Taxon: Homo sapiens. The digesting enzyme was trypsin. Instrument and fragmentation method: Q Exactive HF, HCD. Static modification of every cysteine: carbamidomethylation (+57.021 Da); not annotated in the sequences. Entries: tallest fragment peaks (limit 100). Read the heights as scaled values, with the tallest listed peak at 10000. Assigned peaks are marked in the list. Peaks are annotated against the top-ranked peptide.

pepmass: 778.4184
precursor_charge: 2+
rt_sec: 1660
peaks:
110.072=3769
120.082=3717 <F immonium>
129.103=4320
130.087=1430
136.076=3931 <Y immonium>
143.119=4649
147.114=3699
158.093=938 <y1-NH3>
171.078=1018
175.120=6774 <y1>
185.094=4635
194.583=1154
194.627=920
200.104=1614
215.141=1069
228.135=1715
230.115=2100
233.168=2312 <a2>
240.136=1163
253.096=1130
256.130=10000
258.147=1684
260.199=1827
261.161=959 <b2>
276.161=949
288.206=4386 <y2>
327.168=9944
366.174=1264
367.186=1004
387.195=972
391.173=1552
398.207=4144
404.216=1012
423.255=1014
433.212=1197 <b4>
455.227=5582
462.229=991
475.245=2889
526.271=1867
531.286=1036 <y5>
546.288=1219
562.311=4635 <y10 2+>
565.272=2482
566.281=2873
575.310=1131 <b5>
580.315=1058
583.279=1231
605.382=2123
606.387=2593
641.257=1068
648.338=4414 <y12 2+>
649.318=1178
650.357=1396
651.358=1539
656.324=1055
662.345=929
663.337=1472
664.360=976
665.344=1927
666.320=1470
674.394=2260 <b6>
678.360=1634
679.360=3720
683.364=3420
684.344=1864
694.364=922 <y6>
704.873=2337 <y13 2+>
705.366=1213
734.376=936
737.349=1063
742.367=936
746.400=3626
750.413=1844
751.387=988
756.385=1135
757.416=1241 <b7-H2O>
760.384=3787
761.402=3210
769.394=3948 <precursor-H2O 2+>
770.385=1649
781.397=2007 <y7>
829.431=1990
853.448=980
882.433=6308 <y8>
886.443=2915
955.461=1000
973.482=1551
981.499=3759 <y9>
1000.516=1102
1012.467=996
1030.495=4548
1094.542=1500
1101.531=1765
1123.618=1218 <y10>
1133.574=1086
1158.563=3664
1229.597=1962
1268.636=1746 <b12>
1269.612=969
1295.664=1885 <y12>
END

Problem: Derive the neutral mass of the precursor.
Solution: 1554.822 Da [(m/z − 1.00728) × 2].

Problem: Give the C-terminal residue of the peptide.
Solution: Residue: arginine (R).

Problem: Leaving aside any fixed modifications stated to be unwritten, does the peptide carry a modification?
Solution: The answer is yes: methylation on K5.

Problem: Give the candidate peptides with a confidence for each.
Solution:
* FLGDK(+14.02)VTSYGGELR (90%)

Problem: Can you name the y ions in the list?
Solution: y1, y2, y5, y6, y7, y8, y9, y10, y12 and y13.

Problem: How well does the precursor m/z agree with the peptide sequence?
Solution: Expected m/z 778.4094; deviation +11.6 ppm.